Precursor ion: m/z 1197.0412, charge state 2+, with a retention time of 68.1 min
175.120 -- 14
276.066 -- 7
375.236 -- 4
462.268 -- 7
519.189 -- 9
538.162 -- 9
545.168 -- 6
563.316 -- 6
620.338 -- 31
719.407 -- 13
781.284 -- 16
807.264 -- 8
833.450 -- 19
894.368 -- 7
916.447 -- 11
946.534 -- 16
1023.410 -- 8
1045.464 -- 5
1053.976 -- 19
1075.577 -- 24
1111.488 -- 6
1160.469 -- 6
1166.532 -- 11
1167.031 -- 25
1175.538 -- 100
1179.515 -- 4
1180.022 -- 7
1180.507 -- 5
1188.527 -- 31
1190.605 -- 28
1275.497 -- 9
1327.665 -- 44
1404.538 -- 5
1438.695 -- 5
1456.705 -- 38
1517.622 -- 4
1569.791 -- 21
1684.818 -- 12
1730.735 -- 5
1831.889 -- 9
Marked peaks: y12 at 1327.665 | y13 at 1456.705 | precursor-NH3 2+ at 1188.527 | y6 at 620.338 | y11 at 1190.605 | y10 at 1075.577 | y14 at 1569.791 | y8 at 833.450 | y18 2+ at 1053.976 | y9 at 946.534 | y1 at 175.120 | y7 at 719.407 | y15 at 1684.818 | y16 2+ at 916.447 | y16 at 1831.889 | int DC[Carbamidomethyl]DF at 538.162 | b6-NH3 at 807.264 | y4 at 462.268 | int DC[Carbamidomethyl] at 276.066 | y19 2+ at 1111.488 | b4-NH3 at 545.168 | y5 at 563.316 | y18-NH3 2+ at 1045.464 | y13-H2O at 1438.695 | y3 at 375.236
Potential peptides:
#1 [Carbamyl]-KDC[Carbamidomethyl]DFDIEHDELNVGTSSIR (prob. 70%)
#2 K[Carbamyl]DC[Carbamidomethyl]DFDIEHDELNVGTSSIR (prob. 20%)
Same sequence; the site is what is uncertain.

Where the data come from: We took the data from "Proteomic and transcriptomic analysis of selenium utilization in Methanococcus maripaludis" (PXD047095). Sample species: Methanococcus maripaludis. The study asks which genes and proteins of the methanogenic archaeon Methanococcus maripaludis respond to selenium supply. Five replicate cultures grown with selenite (culture 0) were serially passaged eight times in selenium-free medium (cultures 1 to 8), and the proteome and transcriptome of selenium-adequate and selenium-depleted cells were compared. Selenium sources and putative transporter mutants were further tested with a reporter strain. Recorded for this sample: strain: JJ (DSM 2067); genome: CP026606; material: cells; medium: McSe medium. The digestion used trypsin. Acquisition details: instrument Q Exactive, fragmentation HCD.